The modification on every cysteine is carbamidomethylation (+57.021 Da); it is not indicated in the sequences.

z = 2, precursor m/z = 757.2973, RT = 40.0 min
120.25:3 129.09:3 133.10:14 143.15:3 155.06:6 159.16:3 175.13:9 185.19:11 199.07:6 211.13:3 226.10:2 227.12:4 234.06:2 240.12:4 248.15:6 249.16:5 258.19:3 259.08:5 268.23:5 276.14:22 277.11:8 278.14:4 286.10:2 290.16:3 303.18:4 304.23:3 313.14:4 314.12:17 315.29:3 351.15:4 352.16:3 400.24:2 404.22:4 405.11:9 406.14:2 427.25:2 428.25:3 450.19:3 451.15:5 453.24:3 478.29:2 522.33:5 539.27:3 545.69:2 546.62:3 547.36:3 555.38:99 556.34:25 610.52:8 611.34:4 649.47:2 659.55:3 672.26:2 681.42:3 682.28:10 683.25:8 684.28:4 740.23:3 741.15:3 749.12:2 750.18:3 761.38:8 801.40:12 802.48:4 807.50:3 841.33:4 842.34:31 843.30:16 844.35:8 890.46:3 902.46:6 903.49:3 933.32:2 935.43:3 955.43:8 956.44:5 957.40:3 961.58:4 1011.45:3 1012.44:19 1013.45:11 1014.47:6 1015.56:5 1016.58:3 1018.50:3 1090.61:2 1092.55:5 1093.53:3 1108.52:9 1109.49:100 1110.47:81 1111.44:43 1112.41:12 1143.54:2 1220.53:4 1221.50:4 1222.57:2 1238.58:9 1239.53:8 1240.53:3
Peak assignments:
  175.13 y1+
  248.15 a2+
  276.14 b2+
  405.11 b3+
  406.14 b3+ 13C
  451.15 y3+
  522.33 y4+
  555.38 y9++
  672.26 b6+
  682.28 y5+
  842.34 y6+
  843.30 y6+ 13C
  955.43 y7+
  956.44 y7+ 13C
  1012.44 y8+
  1013.45 y8+ 13C
  1109.49 y9+
  1110.47 y9+ 13C
  1220.53 y10-H2O+
  1221.50 y10-NH3+
  1222.57 y10-NH3+ 13C
  1238.58 y10+
  1239.53 y10+ 13C
Potential peptides: {"DCQ[Deamidated]PGLCCAFQ[Deamidated]R": 0.95}
Mass error: +0.3 ppm
Matched intensity: 54%
Backbone bonds with an ion: 9 of 11
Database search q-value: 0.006
From protein: Dickkopf-related protein 3 (DKK3, Q9UBP4)
Residues: 213-224
Taxon: Homo sapiens

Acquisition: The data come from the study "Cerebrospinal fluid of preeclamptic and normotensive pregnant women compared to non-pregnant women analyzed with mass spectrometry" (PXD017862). Origin (species): Homo sapiens. Conditions of this sample: material: cerebrospinal fluid. Digest: trypsin. The mass spectrometer used was Orbitrap Fusion Lumos, with HCD as the fragmentation method. MS2 resolution: low (0.5 m/z tolerance).